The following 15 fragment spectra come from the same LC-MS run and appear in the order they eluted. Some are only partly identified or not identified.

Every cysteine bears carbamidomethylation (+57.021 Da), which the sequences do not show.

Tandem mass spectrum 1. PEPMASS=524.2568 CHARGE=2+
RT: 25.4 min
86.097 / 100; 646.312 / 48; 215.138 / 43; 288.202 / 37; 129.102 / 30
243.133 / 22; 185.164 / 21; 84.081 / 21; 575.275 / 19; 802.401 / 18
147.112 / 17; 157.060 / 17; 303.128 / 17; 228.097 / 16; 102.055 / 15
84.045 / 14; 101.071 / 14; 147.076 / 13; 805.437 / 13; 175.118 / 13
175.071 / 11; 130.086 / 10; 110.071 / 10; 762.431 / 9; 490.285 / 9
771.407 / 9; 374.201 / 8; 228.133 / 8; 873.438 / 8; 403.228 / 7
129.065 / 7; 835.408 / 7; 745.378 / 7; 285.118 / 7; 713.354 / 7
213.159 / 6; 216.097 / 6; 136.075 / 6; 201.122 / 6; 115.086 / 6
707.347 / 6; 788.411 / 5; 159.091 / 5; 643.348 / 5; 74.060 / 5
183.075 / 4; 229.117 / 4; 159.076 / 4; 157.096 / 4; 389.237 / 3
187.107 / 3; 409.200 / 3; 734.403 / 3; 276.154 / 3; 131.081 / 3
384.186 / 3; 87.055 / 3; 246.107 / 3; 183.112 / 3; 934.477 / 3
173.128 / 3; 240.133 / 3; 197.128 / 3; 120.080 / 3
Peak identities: 175.118 y1, 288.202 y2, 403.228 y3, 575.275 y5, 646.312 y6, 745.378 y7, 802.401 y8, 873.438 y9, 175.071 b2, 246.107 b3, 303.128 b4, 157.060 b2-H2O, 228.097 b3-H2O, 285.118 b4-H2O, 384.186 b5-H2O, 147.076 a2, 101.071 internal AG-CO, 129.065 internal AG, 129.102 internal GV-CO, 131.081 internal SA-CO, 157.096 internal GV, 159.076 internal SA, 201.122 internal DL-CO, 216.097 internal SAG, 228.133 internal AGV, 229.117 internal DL, 86.097 immonium L/I
Ranking: {"SSAGVAGDDLR": "almost certain"}

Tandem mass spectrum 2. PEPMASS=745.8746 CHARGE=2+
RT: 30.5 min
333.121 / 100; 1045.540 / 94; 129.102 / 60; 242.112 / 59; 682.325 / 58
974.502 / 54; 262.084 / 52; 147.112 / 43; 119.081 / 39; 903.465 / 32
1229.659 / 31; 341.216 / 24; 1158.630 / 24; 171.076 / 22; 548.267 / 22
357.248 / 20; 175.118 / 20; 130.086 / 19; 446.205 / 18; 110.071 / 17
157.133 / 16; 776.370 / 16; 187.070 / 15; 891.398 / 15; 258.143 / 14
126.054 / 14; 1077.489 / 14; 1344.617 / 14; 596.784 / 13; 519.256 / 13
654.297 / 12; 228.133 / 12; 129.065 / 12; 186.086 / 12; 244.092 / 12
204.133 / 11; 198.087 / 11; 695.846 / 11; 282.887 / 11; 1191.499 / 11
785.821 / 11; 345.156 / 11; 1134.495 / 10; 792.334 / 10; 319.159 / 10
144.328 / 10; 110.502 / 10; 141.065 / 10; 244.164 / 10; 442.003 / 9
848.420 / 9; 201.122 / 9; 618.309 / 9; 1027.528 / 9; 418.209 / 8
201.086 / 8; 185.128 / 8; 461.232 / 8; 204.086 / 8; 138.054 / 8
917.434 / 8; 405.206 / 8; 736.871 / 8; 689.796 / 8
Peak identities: 147.112 y1, 357.248 y3, 903.465 y7, 974.502 y8, 1045.540 y9, 1158.630 y10, 1229.659 y11, 262.084 b2, 333.121 b3, 446.205 b4, 1134.495 b10, 129.102 y1-H2O, 130.086 y1-NH3, 1027.528 y9-H2O, 418.209 a4, 736.871 precursor-H2O++, 157.133 internal AL-CO, 185.128 internal AL, 345.156 internal CAL
Ranking: {"TCALAATCREPLK": "more likely than not"}

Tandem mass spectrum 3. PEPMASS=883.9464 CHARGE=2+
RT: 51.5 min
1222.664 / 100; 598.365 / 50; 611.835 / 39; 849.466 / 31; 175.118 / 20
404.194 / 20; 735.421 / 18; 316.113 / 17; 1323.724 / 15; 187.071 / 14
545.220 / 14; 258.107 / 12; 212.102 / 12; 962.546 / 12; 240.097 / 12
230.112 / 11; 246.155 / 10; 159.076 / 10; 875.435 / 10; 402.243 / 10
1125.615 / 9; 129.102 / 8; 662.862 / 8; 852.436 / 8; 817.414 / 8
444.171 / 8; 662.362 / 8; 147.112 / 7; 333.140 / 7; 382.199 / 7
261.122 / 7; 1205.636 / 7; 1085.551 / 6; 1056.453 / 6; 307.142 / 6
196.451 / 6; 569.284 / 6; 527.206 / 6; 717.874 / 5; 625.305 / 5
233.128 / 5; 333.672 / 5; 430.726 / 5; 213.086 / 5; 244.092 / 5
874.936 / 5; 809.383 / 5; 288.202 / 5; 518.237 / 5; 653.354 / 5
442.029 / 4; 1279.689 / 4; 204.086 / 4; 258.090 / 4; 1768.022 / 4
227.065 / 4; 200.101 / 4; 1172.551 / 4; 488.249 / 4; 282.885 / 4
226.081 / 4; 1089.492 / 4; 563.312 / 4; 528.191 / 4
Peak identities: 175.118 y1, 246.155 y2, 402.243 y4, 598.365 y6, 735.421 y7, 849.466 y8, 962.546 y9, 1125.615 y10, 563.312 y10++, 1222.664 y11, 611.835 y11++, 1323.724 y12, 662.362 y12++, 187.071 b2, 316.113 b3, 444.171 b4, 545.220 b5, 1205.636 y11-NH3, 653.354 y12-H2O++, 717.874 y13-NH3++, 817.414 y15-H2O++, 527.206 b5-H2O, 528.191 b5-NH3, 159.076 a2, 874.936 precursor-H2O++, 875.435 precursor-NH3++, 212.102 internal QT-H2O, 230.112 internal QT, 233.128 internal PY-CO, 240.097 internal EQ-H2O, 258.107 internal EQ, 261.122 internal PY, 488.249 internal PYIN, 625.305 internal PYINH, 662.862 y12++ isotope
Ranking: {"DAEQTPYINHPVGVAR": "more likely than not"}

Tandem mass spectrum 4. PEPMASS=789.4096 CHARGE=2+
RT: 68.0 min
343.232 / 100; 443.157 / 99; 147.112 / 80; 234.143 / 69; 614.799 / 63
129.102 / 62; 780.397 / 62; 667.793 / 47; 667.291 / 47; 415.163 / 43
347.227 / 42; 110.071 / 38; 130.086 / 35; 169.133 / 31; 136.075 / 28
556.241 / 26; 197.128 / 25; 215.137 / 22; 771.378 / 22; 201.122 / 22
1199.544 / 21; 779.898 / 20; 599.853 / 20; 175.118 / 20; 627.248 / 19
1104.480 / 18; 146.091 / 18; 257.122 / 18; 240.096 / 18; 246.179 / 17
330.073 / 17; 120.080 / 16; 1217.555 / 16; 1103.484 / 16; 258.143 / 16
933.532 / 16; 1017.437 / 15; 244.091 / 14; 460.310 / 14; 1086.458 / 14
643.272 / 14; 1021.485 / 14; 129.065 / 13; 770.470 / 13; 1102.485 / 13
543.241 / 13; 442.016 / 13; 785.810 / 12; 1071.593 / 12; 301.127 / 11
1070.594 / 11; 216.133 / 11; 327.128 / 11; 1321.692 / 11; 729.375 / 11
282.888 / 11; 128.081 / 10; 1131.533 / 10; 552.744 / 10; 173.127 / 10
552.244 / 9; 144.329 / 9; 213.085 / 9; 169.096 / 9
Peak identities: 147.112 y1, 246.179 y2, 343.232 y3, 770.470 y7, 933.532 y8, 1070.594 y9, 257.122 b2, 129.102 y1-H2O, 130.086 y1-NH3, 240.096 b2-NH3, 327.128 b3-NH3, 627.248 b5-NH3, 1017.437 b8-NH3, 1103.484 b9-H2O, 552.244 b9-H2O++, 552.744 b9-NH3++, 1217.555 b10-NH3, 779.898 precursor-H2O++, 780.397 precursor-NH3++, 110.071 immonium H, 136.075 immonium Y, 1071.593 y9 isotope, 1104.480 b9-H2O isotope
Ranking: {"QQSYHYLNSLPVK at M+1": "almost certain"}

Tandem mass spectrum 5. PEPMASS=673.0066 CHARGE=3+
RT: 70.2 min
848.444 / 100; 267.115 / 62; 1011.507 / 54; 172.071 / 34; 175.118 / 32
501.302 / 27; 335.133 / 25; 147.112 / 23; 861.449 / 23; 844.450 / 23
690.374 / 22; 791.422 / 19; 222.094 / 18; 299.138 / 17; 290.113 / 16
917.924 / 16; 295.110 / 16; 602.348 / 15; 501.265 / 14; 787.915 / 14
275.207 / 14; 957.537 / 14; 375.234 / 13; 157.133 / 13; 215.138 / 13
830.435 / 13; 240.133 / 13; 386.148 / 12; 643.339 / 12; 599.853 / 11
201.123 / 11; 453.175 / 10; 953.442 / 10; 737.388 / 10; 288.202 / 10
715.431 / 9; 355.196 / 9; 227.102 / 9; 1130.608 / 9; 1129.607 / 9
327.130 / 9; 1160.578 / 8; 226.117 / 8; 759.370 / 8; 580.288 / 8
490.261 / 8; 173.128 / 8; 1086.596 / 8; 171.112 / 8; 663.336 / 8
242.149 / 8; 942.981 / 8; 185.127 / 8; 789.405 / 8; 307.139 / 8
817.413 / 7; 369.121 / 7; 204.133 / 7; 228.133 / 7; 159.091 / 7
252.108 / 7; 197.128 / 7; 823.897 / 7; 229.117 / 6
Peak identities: 147.112 y1, 275.207 y2, 501.302 y4, 602.348 y5, 715.431 y6, 1129.607 y10, 737.388 y13++, 787.915 y14++, 861.449 y15++, 942.981 y16++, 295.110 b2, 242.149 y4-H2O++, 267.115 a2, 355.196 internal PEK, 1130.608 y10 isotope
Ranking: {"MYFTSEKGDEILTPEKK at M+1": "almost certain"}

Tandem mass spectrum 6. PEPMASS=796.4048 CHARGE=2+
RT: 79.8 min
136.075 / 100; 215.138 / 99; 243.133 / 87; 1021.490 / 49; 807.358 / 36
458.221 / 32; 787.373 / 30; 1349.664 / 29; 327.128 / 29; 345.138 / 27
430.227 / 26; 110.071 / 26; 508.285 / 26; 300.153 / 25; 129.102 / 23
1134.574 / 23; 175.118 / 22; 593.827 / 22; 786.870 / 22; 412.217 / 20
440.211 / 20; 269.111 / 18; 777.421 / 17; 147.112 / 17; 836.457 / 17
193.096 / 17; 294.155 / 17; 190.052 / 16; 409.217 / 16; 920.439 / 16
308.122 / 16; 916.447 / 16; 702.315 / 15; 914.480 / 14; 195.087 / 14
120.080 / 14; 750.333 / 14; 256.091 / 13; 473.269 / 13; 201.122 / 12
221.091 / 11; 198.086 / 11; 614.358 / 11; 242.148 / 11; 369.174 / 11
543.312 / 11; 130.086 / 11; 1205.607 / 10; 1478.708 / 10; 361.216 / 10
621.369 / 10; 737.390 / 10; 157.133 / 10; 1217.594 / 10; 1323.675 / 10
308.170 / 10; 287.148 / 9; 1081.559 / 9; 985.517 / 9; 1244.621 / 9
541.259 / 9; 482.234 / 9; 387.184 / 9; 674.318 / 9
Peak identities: 269.111 y2, 750.333 y7, 807.358 y8, 920.439 y9, 1021.490 y10, 1134.574 y11, 1205.607 y12, 1349.664 y14, 1478.708 y15, 243.133 b2, 300.153 b3, 387.184 b4, 458.221 b5, 1323.675 b14, 308.122 y3-H2O, 369.174 b4-H2O, 440.211 b5-H2O, 215.138 a2, 430.227 a5, 193.096 internal GY-CO, 195.087 internal GH, 201.122 internal VT, 221.091 internal GY, 294.155 internal GHV, 308.170 internal IGH, 345.138 internal EGSA, 409.217 internal TIGH, 110.071 immonium H, 136.075 immonium Y
Ranking: {"IEGSAITIGHVTSGYS": "almost certain"}

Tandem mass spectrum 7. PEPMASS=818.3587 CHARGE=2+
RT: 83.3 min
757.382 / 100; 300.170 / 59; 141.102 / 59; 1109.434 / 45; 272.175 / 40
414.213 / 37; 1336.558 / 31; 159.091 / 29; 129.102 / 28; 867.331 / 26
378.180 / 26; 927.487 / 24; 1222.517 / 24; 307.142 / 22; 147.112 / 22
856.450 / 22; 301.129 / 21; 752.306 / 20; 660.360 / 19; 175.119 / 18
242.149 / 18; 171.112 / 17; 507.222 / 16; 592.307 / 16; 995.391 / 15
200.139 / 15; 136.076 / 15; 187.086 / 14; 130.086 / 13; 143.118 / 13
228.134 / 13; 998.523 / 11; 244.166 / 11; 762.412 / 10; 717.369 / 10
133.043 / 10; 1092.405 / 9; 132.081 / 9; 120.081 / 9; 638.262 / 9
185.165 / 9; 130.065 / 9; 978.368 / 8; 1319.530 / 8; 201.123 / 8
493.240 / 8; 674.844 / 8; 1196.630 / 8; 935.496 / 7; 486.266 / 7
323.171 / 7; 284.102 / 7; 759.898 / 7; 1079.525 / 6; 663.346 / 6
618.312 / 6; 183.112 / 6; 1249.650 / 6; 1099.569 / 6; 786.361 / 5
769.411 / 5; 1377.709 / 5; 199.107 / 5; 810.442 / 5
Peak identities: 147.112 y1, 307.142 y2, 378.180 y3, 507.222 y4, 638.262 y5, 752.306 y6, 867.331 y7, 995.391 y8, 1109.434 y9, 1222.517 y10, 1336.558 y11, 300.170 b2, 414.213 b3, 129.102 y1-H2O, 130.086 y1-NH3, 978.368 y8-NH3, 1092.405 y9-NH3, 1319.530 y11-NH3, 272.175 a2, 200.139 internal NL-CO, 228.134 internal NL, 301.129 internal WN, 133.043 immonium C(cam), 159.091 immonium W
Ranking: {"LWNLNQDNMEACK": "highly likely"}

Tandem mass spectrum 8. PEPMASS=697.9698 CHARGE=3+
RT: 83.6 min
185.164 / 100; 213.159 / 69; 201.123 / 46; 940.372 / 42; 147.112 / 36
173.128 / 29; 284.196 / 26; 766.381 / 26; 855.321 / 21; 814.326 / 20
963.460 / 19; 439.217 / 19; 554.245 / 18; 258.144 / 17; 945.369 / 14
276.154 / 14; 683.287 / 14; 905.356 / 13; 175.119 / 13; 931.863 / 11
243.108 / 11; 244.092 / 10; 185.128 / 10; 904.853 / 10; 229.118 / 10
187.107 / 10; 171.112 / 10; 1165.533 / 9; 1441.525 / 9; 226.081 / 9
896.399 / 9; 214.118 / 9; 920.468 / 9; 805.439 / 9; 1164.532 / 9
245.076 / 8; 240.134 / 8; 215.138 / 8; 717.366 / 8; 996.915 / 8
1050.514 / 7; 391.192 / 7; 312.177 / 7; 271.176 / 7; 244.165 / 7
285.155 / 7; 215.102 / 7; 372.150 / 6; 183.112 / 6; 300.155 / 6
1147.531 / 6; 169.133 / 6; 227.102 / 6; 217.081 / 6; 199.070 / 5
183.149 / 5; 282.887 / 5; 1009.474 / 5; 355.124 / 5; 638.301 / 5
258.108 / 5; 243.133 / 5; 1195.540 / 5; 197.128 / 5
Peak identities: 147.112 y1, 276.154 y2, 439.217 y3, 554.245 y4, 683.287 y5, 814.326 y6, 945.369 y7, 855.321 y13++, 904.853 y14++, 940.372 y15++, 996.915 y16++, 213.159 b2, 284.196 b3, 1147.531 b10, 258.144 y2-H2O, 931.863 y15-NH3++, 185.164 a2, 171.112 internal AV, 185.128 internal LA, 214.118 internal VN, 217.081 internal ED-CO, 226.081 internal EN-H2O, 243.108 internal NQ, 244.092 internal EN, 245.076 internal ED, 258.108 internal QE, 285.155 internal AVN, 372.150 internal NQE, 905.356 y14++ isotope
Ranking: {"VLAVNQENEQMMEDYEK + a sodium ion in place of a proton (+21.982 Da) (site open)": "highly likely"}

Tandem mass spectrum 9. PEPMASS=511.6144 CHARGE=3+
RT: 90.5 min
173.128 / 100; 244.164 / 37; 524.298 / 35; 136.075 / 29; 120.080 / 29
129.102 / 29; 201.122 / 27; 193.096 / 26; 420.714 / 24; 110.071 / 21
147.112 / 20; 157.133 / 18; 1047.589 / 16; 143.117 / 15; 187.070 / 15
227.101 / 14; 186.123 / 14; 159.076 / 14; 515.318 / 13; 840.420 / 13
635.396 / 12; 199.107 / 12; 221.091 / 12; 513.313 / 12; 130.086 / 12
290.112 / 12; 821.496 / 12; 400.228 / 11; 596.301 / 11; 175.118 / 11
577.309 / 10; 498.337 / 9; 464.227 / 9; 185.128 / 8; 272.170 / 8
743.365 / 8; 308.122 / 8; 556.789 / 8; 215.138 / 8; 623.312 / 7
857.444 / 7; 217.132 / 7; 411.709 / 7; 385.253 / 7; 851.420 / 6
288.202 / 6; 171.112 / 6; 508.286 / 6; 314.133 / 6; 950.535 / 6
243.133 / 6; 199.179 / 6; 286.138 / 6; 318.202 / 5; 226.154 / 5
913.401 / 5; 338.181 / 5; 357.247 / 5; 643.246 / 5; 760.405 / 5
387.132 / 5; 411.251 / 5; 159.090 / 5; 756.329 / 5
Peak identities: 175.118 y1, 272.170 y2, 385.253 y3, 498.337 y4, 635.396 y5, 318.202 y5++, 821.496 y7, 411.251 y7++, 950.535 y8, 1047.589 y9, 524.298 y9++, 201.122 b2, 173.128 a2, 286.138 internal EGV, 314.133 internal PES, 110.071 immonium H
Ranking: {"SLEGVPESVHLLPR": "highly likely"}

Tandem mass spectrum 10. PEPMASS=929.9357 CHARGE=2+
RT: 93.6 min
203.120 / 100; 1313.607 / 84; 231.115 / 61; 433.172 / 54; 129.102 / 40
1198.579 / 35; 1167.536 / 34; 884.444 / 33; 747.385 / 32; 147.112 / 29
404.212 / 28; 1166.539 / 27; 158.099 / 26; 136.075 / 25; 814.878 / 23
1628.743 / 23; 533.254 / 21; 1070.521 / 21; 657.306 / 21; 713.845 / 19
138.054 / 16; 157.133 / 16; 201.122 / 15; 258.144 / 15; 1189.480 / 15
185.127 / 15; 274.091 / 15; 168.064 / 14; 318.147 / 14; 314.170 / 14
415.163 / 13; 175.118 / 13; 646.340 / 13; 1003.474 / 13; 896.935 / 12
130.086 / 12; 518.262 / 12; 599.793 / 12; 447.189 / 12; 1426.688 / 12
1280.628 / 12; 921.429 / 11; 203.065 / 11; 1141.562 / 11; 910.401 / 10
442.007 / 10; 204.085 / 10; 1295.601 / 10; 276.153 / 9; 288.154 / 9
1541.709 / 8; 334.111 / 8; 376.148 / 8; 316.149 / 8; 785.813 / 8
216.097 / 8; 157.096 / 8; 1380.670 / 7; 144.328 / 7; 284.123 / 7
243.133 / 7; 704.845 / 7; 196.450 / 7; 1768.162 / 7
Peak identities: 147.112 y1, 276.153 y2, 404.212 y4, 533.254 y5, 646.340 y6, 747.385 y7, 884.444 y8, 1070.521 y9, 1141.562 y10, 1198.579 y11, 599.793 y11++, 1313.607 y12, 657.306 y12++, 1426.688 y13, 713.845 y13++, 1541.709 y14, 1628.743 y15, 814.878 y15++, 231.115 b2, 318.147 b3, 433.172 b4, 129.102 y1-H2O, 130.086 y1-NH3, 258.144 y2-H2O, 1295.601 y12-H2O, 704.845 y13-H2O++, 415.163 b4-H2O, 203.120 a2, 203.065 internal SD, 243.133 internal LE, 316.149 internal SDI
Ranking: {"MVSDIN[+0.9840]GAWHTLEGAEK": "almost certain"}

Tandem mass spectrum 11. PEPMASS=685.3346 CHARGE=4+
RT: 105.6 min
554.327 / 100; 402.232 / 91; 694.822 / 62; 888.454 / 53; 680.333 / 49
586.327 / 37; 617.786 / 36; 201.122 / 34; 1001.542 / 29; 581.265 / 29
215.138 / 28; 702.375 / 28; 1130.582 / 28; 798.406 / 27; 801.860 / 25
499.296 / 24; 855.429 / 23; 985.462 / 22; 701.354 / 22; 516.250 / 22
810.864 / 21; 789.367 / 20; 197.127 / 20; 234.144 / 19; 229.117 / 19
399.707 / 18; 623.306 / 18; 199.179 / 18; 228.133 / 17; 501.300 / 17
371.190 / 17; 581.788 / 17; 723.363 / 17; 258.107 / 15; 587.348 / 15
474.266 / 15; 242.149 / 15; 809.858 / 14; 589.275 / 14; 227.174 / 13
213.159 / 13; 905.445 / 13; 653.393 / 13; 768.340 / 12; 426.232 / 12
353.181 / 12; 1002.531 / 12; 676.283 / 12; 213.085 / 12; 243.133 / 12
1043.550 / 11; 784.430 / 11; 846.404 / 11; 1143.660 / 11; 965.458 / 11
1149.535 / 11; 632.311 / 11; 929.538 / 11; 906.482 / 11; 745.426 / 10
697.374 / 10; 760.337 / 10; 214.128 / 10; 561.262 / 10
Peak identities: 234.144 y2, 402.232 y4, 501.300 y5, 745.426 y7, 1002.531 y9, 214.128 b2, 697.374 b7, 589.275 b11++, 617.786 b12++, 694.822 b14++, 768.340 b15++, 242.149 y5-H2O++, 809.858 b16-H2O++, 353.181 internal QEI-H2O, 371.190 internal QEI
Ranking: {"GRPAPAFHNNDGPGM[+15.9949]TVQEIMVPASK at M+1": "more likely than not", "GRPAPAFHNNDGPGMTVQEIM[+15.9949]VPASK at M+1": "less likely"}

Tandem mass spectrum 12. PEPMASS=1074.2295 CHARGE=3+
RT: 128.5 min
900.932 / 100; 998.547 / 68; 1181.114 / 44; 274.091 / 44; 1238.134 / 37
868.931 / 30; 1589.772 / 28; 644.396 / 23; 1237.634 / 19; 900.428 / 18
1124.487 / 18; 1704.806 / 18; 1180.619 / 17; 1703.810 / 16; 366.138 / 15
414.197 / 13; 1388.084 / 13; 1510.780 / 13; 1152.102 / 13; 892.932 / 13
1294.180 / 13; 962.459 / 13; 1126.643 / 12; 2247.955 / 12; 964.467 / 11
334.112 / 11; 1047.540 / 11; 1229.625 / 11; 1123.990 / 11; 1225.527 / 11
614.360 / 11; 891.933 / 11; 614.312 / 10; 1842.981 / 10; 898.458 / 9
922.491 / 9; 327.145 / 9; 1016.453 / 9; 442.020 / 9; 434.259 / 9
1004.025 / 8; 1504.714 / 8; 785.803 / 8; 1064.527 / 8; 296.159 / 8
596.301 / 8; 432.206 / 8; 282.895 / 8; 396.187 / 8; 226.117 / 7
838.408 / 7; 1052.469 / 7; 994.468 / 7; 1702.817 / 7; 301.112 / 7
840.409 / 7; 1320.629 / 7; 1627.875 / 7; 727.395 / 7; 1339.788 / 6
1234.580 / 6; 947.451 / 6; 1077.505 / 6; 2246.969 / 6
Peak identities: 434.259 y4, 644.396 y6, 998.547 y9, 1126.643 y10, 1627.875 y15, 1842.981 y17, 1152.102 y21++, 1180.619 y22++, 1237.634 y23++, 1294.180 y24++, 432.206 b5, 414.197 b5-H2O, 614.312 b7-H2O, 727.395 b8-H2O, 898.458 b10-H2O, 1181.114 y22++ isotope, 1238.134 y23++ isotope
Ranking: {"TVSGSSLLNGPLSYSQSSDVIKPQEPLSSLK at M+2": "more likely than not", "TVSGSSLLN[+0.9840]GPLSYSQSSDVIKPQEPLSSLK at M+1": "less likely"}

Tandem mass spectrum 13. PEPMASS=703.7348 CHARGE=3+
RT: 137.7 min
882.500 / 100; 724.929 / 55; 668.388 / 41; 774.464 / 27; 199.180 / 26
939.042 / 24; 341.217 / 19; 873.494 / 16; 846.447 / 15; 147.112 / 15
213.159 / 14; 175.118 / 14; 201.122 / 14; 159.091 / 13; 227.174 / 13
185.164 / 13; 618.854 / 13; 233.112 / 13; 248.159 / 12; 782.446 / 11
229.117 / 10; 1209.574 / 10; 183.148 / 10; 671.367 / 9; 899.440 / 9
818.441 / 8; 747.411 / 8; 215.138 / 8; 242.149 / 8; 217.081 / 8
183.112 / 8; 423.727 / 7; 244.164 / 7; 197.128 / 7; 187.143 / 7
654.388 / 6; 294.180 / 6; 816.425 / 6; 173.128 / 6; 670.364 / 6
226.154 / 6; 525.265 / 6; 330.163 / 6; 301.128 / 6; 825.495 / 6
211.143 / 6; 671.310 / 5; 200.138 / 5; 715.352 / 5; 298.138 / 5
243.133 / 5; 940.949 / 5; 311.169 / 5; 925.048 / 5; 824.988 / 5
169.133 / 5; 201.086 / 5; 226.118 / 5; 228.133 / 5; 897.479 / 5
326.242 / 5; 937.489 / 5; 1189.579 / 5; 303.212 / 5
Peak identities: 233.112 y2, 873.494 y8, 226.154 b2, 618.854 b11++, 668.388 b12++, 724.929 b13++, 774.464 b14++, 824.988 b15++, 882.500 b16++, 939.042 b17++, 173.128 internal TV-CO, 183.112 internal TV-H2O, 183.148 internal PI-CO, 185.164 internal VL-CO, 187.143 internal IT-CO, 197.128 internal IT-H2O, 200.138 internal VQ-CO, 201.122 internal TV, 211.143 internal PI, 213.159 internal VL, 215.138 internal IT, 217.081 internal TD, 228.133 internal VQ, 229.117 internal DL, 330.163 internal TDL, 341.217 internal QVL, 825.495 b15++ isotope
Ranking: {"KPITVQGLRDQVLVTDLVD": "highly likely"}

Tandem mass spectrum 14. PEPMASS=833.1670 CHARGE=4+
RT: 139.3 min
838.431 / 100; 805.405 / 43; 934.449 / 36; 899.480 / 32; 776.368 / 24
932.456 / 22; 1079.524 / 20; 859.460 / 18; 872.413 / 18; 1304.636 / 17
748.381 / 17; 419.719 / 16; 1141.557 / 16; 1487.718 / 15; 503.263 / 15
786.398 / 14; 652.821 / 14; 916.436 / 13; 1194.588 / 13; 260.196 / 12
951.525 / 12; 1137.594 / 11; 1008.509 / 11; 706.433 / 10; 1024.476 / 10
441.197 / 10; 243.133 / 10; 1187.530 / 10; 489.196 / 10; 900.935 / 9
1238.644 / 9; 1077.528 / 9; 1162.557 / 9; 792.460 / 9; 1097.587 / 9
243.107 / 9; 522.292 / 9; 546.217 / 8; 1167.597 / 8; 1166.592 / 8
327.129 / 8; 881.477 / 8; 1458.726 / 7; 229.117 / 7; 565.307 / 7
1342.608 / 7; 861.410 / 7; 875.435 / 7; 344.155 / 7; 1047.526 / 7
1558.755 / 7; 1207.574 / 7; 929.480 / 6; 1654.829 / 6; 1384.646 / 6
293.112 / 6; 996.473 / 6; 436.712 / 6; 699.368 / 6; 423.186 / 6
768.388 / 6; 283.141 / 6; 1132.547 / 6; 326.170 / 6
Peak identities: 260.196 y2, 522.292 y4, 326.170 y5++, 748.381 y6, 805.405 y7, 934.449 y8, 1047.526 y9, 1162.557 y10, 1487.718 y13, 1558.755 y14, 699.368 b7, 786.398 b8, 899.480 b9, 1097.587 b11, 1141.557 b22++, 916.436 y8-H2O, 900.935 y16-NH3++, 768.388 b8-H2O, 881.477 b9-H2O, 1132.547 b22-H2O++, 441.197 internal PEVD, 489.196 internal PEFD
Ranking: {"LKGDVDASLPTIEGDMKAPEVDIEGPEFDIK at M+1": "highly likely"}

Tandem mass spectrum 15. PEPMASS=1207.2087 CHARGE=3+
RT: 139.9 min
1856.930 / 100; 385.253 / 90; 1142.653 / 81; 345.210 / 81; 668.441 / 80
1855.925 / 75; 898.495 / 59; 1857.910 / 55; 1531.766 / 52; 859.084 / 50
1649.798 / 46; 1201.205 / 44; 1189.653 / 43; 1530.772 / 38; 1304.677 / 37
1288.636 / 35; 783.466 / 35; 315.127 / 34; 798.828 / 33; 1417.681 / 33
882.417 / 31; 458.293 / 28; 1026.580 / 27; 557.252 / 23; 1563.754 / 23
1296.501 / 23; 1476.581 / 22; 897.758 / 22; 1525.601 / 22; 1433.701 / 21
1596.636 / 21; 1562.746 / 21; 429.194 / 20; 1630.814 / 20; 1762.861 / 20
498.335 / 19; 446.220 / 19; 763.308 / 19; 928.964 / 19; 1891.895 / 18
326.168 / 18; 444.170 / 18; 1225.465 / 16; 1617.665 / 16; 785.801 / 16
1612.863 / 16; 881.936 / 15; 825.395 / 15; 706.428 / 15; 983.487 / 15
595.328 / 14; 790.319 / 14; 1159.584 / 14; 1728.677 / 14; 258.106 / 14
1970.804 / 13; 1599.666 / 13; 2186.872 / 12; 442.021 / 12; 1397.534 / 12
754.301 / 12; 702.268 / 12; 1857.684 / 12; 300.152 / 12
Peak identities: 385.253 y3, 498.335 y4, 668.441 y6, 783.466 y7, 898.495 y8, 1026.580 y9, 1189.653 y10, 595.328 y10++, 1304.677 y11, 1433.701 y12, 1562.746 y13, 1649.798 y14, 825.395 y14++, 1762.861 y15, 881.936 y15++, 1891.895 y16, 1225.465 b11, 1296.501 b12, 1397.534 b13, 1525.601 b14, 763.308 b14++, 1596.636 b15, 798.828 b15++, 1617.665 b29++, 754.301 b14-H2O++, 790.319 b15-NH3++, 1201.205 precursor-NH3+++, 1563.754 y13 isotope
Ranking: {"SMGFDDAERSEATQAMELSEEDYKDDGLIPLR at M+1": "highly likely"}

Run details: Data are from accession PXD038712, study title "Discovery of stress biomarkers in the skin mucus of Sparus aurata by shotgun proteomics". Organism: Sparus aurata. Sample conditions: material: skin mucus; treatment: hypoxia. Digested with trypsin. Spectra were acquired on Q Exactive.